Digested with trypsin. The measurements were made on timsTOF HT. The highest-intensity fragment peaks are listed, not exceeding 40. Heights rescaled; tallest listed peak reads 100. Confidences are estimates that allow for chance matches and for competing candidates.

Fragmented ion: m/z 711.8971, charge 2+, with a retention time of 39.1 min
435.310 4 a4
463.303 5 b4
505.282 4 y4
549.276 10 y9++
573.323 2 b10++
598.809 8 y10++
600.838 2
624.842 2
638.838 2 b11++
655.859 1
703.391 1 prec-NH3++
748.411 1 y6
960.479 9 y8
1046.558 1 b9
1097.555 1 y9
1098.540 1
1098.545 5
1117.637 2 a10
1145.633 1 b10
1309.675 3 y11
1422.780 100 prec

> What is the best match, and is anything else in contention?
ILVHPDKDQVMK - 99%

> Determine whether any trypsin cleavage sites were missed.
n = 1; after K7.

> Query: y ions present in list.
y4, y6, y8, y9, y10 and y11.